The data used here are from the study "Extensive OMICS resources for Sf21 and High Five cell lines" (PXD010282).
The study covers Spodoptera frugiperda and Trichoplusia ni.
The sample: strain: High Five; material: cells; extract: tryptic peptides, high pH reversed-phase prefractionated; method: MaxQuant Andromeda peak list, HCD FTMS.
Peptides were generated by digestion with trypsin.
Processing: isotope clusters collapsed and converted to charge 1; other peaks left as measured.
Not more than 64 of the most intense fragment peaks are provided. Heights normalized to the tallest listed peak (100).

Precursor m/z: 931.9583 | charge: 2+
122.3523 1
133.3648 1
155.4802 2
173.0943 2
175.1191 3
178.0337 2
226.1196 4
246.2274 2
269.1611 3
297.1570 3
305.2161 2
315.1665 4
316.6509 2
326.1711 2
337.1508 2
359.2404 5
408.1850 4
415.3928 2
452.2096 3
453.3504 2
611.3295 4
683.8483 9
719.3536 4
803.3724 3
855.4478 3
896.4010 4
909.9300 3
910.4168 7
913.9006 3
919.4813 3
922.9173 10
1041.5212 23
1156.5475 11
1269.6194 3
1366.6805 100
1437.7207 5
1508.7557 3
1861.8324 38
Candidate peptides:
1. EAGPAAPLDGEMLHDALR - 99%
Elemental formula: C79H127N23O27S
Error: +1.5 ppm
Intensity explained: 66%
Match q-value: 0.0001
Taxon: Trichoplusia ni
Residues the ladder does not order: E1-P4, G10-E11, M12-L13, H14-D15, A16-L17
Ion assignments:
- a2, 173.0943
- y1, 175.1191
- int AGP, 226.1196
- int AGPA, 297.1570
- int PLD, 326.1711
- b4-H2O, 337.1508
- y3, 359.2404
- b5-H2O, 408.1850
- y5, 611.3295
- y12^2+, 683.8483
- y13^2+, 719.3536
- y7, 855.4478
- y9, 1041.5212
- y10, 1156.5475
- y11, 1269.6194
- y12, 1366.6805
- y13, 1437.7207
- y14, 1508.7557